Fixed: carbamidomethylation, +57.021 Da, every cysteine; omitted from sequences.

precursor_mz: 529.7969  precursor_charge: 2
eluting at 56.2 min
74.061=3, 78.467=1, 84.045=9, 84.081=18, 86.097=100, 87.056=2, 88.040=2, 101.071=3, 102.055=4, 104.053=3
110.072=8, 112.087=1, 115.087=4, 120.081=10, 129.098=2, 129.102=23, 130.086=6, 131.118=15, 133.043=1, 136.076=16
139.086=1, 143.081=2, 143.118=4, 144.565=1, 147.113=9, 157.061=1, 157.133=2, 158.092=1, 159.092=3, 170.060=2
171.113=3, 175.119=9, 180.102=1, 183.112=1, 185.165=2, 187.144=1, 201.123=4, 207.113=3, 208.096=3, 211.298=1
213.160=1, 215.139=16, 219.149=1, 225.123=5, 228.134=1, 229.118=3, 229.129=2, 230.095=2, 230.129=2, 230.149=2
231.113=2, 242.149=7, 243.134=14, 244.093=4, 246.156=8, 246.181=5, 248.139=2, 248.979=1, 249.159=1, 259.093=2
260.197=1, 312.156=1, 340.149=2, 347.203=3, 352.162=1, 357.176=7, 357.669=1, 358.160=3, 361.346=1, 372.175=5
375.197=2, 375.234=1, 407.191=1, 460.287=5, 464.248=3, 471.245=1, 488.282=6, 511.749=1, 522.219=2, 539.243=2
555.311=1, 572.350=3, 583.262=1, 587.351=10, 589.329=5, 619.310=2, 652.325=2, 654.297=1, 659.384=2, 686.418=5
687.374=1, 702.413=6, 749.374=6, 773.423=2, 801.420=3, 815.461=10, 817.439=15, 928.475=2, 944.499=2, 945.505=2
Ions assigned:
175.119 → y1
246.156 → y2
347.203 → y3
460.287 → y4
589.329 → y5
702.413 → y6
817.439 → y7
945.505 → y8
242.149 → b2
357.176 → b3
158.092 → y1-NH3
229.129 → y2-NH3
928.475 → y8-NH3
464.248 → y8-H2O 2+
225.123 → b2-NH3
340.149 → b3-NH3
358.160 → int(DLE)
471.245 → int(DLEL)
74.061 → immonium T
84.045 → immonium E-H2O
86.097 → immonium L/I
88.040 → immonium D
101.071 → immonium Q
102.055 → immonium E
112.087 → immonium R-NH3
Assignment: LQDLELTAR, probability 99%
Precursor error: +2.3 ppm
Matched intensity: 42%
Bonds covered: 8 of 8
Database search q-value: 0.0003
Precursor neutral mass: 1057.579 Da
Residues the ladder does not order: none

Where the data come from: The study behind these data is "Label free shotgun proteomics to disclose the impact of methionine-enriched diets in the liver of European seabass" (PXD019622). The sample analysed here came from Dicentrarchus labrax. Digestion was done with trypsin. Spectra from Q Exactive.